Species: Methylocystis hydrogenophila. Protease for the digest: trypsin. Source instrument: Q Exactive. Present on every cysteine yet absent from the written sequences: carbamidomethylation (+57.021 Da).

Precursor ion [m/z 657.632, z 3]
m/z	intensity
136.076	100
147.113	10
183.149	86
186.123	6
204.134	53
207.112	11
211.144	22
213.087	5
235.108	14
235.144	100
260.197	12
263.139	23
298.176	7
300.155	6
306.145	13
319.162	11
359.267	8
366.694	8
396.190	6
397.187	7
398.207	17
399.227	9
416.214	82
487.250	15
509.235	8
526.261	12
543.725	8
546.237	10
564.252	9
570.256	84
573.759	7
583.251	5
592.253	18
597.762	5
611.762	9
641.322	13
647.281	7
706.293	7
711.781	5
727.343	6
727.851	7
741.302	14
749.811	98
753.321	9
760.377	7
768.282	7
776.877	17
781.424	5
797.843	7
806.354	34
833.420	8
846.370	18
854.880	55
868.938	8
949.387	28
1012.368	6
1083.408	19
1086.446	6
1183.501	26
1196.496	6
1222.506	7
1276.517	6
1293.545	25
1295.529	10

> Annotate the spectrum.
136.076 -> imm(Y); 147.113 -> y1; 183.149 -> int PI-CO; 186.123 -> y2-H2O; 204.134 -> y2; 211.144 -> int PI; 213.087 -> int PD; 235.144 -> a2; 263.139 -> b2; 298.176 -> int PIS; 319.162 -> y3; 398.207 -> y4-H2O; 416.214 -> y4; 487.250 -> y5; 526.261 -> int PISNN; 543.725 -> y10++; 570.256 -> y16+++; 583.251 -> y11-H2O++; 592.253 -> y11++; 706.293 -> y13++; 741.302 -> y14-NH3++; 749.811 -> y14++; 797.843 -> y15-NH3++; 806.354 -> y15++; 846.370 -> y16-NH3++; 854.880 -> y16++; 949.387 -> y9; 1086.446 -> y10; 1183.501 -> y11

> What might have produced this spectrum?
YVPISNNPHGCNMAPDGK
Match confidence: 99%
Lower-ranked matches: -